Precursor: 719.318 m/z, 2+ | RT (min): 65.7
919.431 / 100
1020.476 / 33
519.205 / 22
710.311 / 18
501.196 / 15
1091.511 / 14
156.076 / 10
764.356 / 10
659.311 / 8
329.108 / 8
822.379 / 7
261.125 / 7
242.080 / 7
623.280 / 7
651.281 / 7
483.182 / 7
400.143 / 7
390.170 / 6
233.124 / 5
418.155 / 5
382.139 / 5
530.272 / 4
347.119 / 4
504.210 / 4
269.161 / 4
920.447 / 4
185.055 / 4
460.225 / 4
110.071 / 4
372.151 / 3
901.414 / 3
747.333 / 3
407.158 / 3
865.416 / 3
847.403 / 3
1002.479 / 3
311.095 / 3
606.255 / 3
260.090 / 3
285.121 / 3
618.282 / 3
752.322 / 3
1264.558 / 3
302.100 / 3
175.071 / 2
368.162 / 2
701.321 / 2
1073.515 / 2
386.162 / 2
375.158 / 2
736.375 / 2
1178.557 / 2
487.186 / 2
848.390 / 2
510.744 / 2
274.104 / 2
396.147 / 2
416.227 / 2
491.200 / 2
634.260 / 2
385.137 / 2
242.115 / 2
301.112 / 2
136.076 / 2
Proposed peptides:
#1 DSGSATPYENFLH (prob. 0.99)
Modified residues: none | Bonds covered: 11 of 12 | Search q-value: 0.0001 | Precursor neutral mass: 1436.621 Da
Fragment assignments: 156.076: y1, 269.161: y2, 416.227: y3, 530.272: y4, 659.311: y5, 822.379: y6, 919.431: y7, 460.225: y7(2+), 1020.476: y8, 510.744: y8(2+), 1091.511: y9, 1178.557: y10, 618.282: y11(2+), 260.090: b3, 347.119: b4, 418.155: b5, 519.205: b6, 901.414: y7-18, 1002.479: y8-18, 1073.515: y9-18, 185.055: b2-18, 242.080: b3-18, 329.108: b4-18, 400.143: b5-18, 501.196: b6-18, 1264.558: b12-18, 175.071: a2, 710.311: p-18(2+), 261.125: internal PY, 407.158: internal YEN, 504.210: internal PYEN, 651.281: internal PYENF, 764.356: internal PYENFL, 110.071: Imm-H, 136.076: Imm-Y

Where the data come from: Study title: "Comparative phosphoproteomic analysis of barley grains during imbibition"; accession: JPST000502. Conditions of this sample: organism: Hordeum vulgare; strain: Golden Promise; material: embryo; extract: phosphopeptide enrichment (HAMMOC, titania). The proteins were cleaved with trypsin. Instrument: TripleTOF 5600.